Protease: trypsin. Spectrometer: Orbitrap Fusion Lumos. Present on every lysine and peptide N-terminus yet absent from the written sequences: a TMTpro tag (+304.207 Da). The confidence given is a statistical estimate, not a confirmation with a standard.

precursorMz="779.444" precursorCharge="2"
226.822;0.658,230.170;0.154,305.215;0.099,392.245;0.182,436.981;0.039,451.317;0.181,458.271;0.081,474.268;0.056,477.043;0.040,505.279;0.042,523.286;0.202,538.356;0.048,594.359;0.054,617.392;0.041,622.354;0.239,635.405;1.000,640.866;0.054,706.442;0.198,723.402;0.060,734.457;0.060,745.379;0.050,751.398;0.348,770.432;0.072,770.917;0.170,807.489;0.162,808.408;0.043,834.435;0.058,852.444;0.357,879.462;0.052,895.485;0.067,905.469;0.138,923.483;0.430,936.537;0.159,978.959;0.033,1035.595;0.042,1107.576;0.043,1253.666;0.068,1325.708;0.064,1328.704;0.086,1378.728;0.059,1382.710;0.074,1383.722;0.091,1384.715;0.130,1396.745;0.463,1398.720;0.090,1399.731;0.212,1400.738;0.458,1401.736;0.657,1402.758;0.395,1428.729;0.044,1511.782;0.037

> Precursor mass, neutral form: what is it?
1556.873 Da, from (m/z − 1.00728) × 2.

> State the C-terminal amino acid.
K, lysine.

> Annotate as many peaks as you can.
635.405 y3+
923.483 b6+
852.444 b5+
751.398 b4+
622.354 b3+
523.286 b2+
706.442 y4+
392.245 b1+
451.317 y1+
807.489 y5+
936.537 y6+
905.469 b6-H2O+
305.215 intact tag
770.432 p-H2O++
895.485 a6+
723.402 a4+
834.435 b5-H2O+
594.359 a3+
538.356 y2+
1107.576 b8+
505.279 b2-H2O+
1035.595 y7+
617.392 y3-H2O+

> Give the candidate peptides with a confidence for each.
SMVETAPSK
Reliability: confident